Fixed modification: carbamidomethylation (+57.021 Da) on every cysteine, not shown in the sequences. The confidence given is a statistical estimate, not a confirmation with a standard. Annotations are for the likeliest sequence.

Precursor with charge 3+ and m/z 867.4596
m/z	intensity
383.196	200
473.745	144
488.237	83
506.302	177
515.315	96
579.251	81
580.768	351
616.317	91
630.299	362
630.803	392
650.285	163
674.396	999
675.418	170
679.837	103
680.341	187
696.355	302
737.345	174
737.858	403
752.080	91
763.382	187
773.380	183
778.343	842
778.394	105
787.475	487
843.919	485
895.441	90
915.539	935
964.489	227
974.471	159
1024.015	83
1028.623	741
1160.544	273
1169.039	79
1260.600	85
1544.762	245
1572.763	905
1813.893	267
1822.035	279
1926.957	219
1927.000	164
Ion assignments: 506.302 = y4, 674.396 = y6 +PA, 787.475 = y7 +L, 915.539 = y8 +Q, 1028.623 = y9 +I, 579.251 = b5, 650.285 = b6 +A, 778.343 = b7 +Q, 974.471 = b9 +PV, 1160.544 = b11 +AD, 580.768 = b11^2+, 630.299 = b12^2+ +V, 679.837 = b13^2+ +V, 737.345 = b14^2+ +D, 1572.763 = b15 +V, 1813.893 = b17 +IQ, 1927.000 = b18 +L, 1544.762 = a15, 630.803 = b12^2+ 13C
Match: HEPSQAQPVADVVDVIQLPAFLAR (confidence 99%)
Modified residues: none
Molecular formula: C117H186N32O35
Error: -7.2 ppm
Cleavages seen: 13 of 23
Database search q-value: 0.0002
Protein match: 2-dehydro-3-deoxyphosphooctonate aldolase (kdsA, Q8XDE7)
Residues: 97-120
Organism: Escherichia coli
Order taken from the database: H1-Q5, P8-V9, A10-D11, P19-A20, F21-R24

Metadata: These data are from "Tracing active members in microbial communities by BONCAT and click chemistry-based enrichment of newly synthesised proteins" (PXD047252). Organisms in this study: Saccharomyces cerevisiae and Escherichia coli str. K-12 substr. W3110. Recorded for this sample: extract: newly synthesised protein eluate (amino acid-blocked streptavidin beads). Protein cleavage by trypsin. Measured on Bruker Daltonics timsTOF series.